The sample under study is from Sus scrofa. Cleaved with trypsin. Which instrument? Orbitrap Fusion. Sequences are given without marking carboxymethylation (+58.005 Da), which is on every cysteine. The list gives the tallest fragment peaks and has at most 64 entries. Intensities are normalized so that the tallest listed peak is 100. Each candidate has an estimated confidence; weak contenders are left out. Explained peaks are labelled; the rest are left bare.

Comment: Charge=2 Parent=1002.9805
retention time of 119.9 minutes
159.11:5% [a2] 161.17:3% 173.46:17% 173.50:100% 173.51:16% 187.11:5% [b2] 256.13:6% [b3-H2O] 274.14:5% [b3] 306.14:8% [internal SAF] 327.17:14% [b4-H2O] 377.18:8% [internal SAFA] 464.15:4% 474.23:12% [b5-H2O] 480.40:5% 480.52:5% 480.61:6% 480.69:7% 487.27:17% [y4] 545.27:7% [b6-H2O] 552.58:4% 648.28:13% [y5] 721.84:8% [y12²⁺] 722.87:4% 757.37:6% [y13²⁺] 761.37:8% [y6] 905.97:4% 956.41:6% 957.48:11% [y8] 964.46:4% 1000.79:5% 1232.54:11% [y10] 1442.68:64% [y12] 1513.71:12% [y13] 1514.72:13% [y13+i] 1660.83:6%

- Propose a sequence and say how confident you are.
  SVSAFAPICNPVLCPWGK (99%)

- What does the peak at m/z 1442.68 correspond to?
  The ion y12 gives the peak at m/z 1442.68; it corresponds to the last 12 residues (PICNPVLCPWGK), charge 1+.

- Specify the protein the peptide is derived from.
  S-formylglutathione hydrolase (ESD, Q9GJT2), residues 168 to 185 (shared; other genes: 11).

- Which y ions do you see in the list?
  y4, y5, y6, y8, y10, y12 and y13.

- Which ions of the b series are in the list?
  b2 and b3.